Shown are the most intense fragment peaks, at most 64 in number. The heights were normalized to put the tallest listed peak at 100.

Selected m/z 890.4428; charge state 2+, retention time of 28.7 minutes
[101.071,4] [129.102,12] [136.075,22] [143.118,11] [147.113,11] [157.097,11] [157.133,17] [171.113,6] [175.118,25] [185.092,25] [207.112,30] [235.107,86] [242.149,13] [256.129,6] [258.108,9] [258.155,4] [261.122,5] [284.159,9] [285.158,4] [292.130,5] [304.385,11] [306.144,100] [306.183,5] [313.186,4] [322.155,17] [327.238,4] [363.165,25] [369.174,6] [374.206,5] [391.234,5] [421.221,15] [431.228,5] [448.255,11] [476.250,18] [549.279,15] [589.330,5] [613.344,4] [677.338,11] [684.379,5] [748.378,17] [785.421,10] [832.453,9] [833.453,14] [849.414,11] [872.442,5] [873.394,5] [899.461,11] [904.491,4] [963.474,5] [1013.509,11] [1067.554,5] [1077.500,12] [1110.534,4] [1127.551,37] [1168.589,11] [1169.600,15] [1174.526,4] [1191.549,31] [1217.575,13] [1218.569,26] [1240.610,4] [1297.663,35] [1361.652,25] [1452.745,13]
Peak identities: 175.118 (y1) | 322.155 (y2) | 421.221 (y3) | 549.279 (y4) | 677.338 (y5) | 748.378 (y6) | 849.414 (y7) | 963.474 (y8) | 1077.500 (y9) | 1191.549 (y10) | 1361.652 (y12) | 235.107 (b2) | 306.144 (b3) | 476.250 (b5) | 589.330 (b6) | 258.155 (y2-CH4SO) | 613.344 (y5-CH4SO) | 684.379 (y6-CH4SO) | 785.421 (y7-CH4SO) | 899.461 (y8-CH4SO) | 1013.509 (y9-CH4SO) | 1127.551 (y10-CH4SO) | 1174.526 (y10-NH3) | 1297.663 (y12-CH4SO) | 207.112 (a2) | 448.255 (a5) | 143.118 (internal-IG-CO) | 171.113 (internal-IG) | 242.149 (internal-AIG) | 101.071 (immonium Q) | 136.075 (immonium Y)
Interpretation: AYAIGINNNTAQQVM(ox)R, 99%
Chemical formula: C74H122N24O25S
Bonds covered: 14 of 15
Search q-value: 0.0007
Protein: Proteasome subunit alpha type (PCOR1329_LOCUS74606, A0ABN9XD43)
Measured neutral mass: 1778.871 Da
Residues whose order the peaks leave open: A1-Y2

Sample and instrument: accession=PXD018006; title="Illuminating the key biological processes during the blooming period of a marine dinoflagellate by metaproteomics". Sample organism: Prorocentrum donghaiense. Recorded for this sample: material: cells (field phytoplankton); setting: coastal sea, dinoflagellate bloom area; extract: tryptic peptides, high-pH reversed-phase fraction. Digestion protease: trypsin. The peptide ions were fragmented by HCD; the mass spectrometer was Q Exactive HF.